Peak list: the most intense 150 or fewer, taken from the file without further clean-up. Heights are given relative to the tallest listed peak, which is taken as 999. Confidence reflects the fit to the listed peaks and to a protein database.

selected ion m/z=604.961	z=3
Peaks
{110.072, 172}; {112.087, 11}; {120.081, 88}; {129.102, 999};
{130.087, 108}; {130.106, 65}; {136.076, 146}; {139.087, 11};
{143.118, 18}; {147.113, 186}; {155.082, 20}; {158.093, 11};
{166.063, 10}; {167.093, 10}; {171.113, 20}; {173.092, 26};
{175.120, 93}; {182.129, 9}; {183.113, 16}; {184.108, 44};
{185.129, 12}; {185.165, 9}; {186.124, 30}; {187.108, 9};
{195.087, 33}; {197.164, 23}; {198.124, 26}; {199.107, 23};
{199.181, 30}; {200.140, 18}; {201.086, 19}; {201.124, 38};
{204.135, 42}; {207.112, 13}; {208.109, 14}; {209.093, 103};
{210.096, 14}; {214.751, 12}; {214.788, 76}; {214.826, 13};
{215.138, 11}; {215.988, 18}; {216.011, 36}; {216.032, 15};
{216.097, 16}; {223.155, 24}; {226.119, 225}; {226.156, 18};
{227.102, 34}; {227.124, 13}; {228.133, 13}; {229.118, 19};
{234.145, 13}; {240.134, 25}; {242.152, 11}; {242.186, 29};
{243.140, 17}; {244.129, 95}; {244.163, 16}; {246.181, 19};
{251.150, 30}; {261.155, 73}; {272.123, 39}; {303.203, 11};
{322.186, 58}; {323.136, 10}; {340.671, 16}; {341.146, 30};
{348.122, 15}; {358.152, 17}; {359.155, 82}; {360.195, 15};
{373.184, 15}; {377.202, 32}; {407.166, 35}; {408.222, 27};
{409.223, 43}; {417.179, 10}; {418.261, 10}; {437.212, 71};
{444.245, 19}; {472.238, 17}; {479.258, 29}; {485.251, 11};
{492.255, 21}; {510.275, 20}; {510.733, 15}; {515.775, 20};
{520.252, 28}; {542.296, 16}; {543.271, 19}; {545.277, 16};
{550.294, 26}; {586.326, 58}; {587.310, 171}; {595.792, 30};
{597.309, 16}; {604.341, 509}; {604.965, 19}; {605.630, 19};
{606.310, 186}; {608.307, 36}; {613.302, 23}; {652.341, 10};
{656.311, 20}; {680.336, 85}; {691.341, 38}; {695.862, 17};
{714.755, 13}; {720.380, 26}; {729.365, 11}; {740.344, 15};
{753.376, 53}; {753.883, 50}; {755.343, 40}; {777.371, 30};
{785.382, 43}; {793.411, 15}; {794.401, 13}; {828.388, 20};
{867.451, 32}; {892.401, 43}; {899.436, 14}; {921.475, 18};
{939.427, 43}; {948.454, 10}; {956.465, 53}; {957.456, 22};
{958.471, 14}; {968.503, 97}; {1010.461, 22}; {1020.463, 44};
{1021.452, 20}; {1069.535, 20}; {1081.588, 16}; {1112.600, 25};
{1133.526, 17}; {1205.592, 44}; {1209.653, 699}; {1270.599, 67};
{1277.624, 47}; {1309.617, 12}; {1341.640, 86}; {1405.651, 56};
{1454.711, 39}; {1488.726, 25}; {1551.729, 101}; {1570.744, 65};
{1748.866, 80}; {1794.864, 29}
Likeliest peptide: DKDLAHIGAHM(+15.99)EAFNK
Confidence in the match: 0.99
Next best: none
Calculated mass: 1811.8625 Da
Explained intensity: 45%
Bond coverage: 13 of 15
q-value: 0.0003
From protein: Aminomethyltransferase (LOC100824957, I1J202)
Location: 154-169
Species: Brachypodium distachyon
Precursor neutral mass: 1811.861 Da
Order not shown by the fragments: D1-K2, G8-A9
Annotation:
- 110.072: immonium H
- 120.081: immonium F
- 129.102: y1-H2O
- 130.087: y1-NH3
- 130.106: y1-H2O 13C
- 147.113: y1
- 226.119: b2-H2O
- 227.102: b2-NH3
- 227.124: b2-H2O 13C
- 240.134: y4²⁺
- 242.152: int(IGA)
- 244.129: b2
- 261.155: y2
- 322.186: int(LAH)
- 340.671: b6²⁺
- 341.146: b3-H2O
- 348.122: int(M(+15.99)EA)
- 359.155: b3
- 408.222: y3
- 437.212: int(DLAH)
- 444.245: a4
- 472.238: b4
- 479.258: y4
- 510.733: y9²⁺
- 543.271: b5
- 604.965: prec³⁺
- 608.307: y5
- 652.341: a6
- 680.336: b6
- 691.341: y6-CH4SO
- 753.376: y14-CH4SO²⁺
- 753.883: y14-CH4SO²⁺ 13C
- 755.343: y6
- 785.382: y14²⁺
- 793.411: b7
- 892.401: y7
- 899.436: y8-CH4SO
- 921.475: b9
- 1020.463: y9
- 1069.535: y10-CH4SO
- 1133.526: y10
- 1205.592: b11
- 1270.599: y11
- 1341.640: y12
- 1405.651: b13
- 1454.711: y13
- 1488.726: b14-CH4SO
- 1551.729: y14-H2O

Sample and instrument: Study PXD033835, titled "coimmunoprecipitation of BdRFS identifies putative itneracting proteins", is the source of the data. Organism(s): Brachypodium distachyon. Protein digestion was performed with trypsin. The mass spectrometer used for acquisition was Q Exactive HF. These are deconvoluted peaks, so an ion of higher charge, the precursor included, can appear at its 1+ m/z.